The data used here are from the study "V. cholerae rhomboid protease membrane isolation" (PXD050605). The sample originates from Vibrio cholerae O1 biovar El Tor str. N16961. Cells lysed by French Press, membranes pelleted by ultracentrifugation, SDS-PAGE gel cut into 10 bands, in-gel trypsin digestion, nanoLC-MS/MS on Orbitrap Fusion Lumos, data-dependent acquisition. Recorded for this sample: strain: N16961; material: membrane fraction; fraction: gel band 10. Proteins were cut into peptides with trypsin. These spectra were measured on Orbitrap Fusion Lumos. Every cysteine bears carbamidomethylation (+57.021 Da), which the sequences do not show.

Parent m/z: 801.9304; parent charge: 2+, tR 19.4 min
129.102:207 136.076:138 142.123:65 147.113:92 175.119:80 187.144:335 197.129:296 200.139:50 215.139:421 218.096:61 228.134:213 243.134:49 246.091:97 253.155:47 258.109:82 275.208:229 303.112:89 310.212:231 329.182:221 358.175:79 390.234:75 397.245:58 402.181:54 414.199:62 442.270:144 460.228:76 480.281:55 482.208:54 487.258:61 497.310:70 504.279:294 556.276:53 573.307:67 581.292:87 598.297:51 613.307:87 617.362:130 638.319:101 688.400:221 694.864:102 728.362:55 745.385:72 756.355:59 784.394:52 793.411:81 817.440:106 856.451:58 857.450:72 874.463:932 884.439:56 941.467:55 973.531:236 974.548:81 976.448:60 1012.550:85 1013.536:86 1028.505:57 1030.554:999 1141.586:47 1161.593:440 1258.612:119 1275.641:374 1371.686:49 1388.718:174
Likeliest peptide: ITLNMGVGEAINDKK
Confidence in the match: high, 99%
Mods: none; Intensity explained: 83%; Cleavages seen: 14 of 14; Taxon: Vibrio cholerae; Order not shown by the fragments: none
Interpreted peaks:
ion	m/z
y1	147.113
y2	275.208
y3	390.234
y4	504.279
y5	617.362
y6	688.400
y7	817.440
y8	874.463
y9	973.531
y10	1030.554
y11	1161.593
y12	1275.641
y12 2+	638.319
y13	1388.718
y13 2+	694.864
y14 2+	745.385
b2	215.139
b4	442.270
b5	573.307
y1-H2O	129.102
y8-H2O	856.451
y10-H2O	1012.550
y12-NH3	1258.612
y13-NH3	1371.686
b2-H2O	197.129
b3-H2O	310.212
b5-NH3	556.276
b6-NH3	613.307
a2	187.144
precursor-NH3 2+	793.411
internal LN-CO	200.139
internal NM-CO	218.096
internal LN	228.134
internal NM	246.091
internal GEA	258.109
internal NMG	303.112
internal TLN	329.182
internal NDK	358.175
internal NMGV	402.181
internal AIND	414.199